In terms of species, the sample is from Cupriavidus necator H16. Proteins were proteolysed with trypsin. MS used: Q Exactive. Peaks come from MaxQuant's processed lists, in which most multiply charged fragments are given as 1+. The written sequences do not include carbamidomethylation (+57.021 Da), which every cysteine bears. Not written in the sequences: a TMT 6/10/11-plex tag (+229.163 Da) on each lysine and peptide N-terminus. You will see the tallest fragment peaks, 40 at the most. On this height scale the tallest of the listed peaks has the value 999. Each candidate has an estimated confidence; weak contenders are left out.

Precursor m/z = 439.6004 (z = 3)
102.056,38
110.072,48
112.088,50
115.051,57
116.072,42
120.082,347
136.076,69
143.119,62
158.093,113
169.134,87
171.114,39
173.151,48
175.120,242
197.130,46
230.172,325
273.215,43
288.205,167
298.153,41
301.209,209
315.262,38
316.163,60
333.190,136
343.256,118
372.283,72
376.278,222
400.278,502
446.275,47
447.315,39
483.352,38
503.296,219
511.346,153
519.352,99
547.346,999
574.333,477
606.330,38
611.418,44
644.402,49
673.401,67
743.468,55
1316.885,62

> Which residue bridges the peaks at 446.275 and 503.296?
The gap comes to 57.021. The residue that fits is glycine (G), residue mass 57.021.

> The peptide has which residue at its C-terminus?
R = arginine.

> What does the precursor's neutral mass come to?
With 1.00728 as the proton mass, (m/z − 1.00728) × 3 = 1315.779 Da.

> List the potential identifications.
AVFPVAGLGTR (very high)

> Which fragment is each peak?
imm R-NH3 = 112.09, imm F = 120.08, VA-CO internal = 143.12, y1-NH3 = 158.09, PV-CO internal = 169.13, VA internal = 171.11, y1 = 175.12, PV internal = 197.13, whole tag = 230.17, a1 = 273.22, b1 = 301.21, y3-NH3 = 316.16, y3 = 333.19, a2 = 372.28, b2 = 400.28, y4 = 446.28, y5 = 503.30, a3 = 519.35, b3 = 547.35, y6 = 574.33, b4 = 644.40, y7 = 673.40, b5 = 743.47

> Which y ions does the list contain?
y1, y3, y4, y5, y6 and y7.

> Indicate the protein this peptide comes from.
UTP--glucose-1-phosphate uridylyltransferase (galU, Q0K840), residues 8 to 18.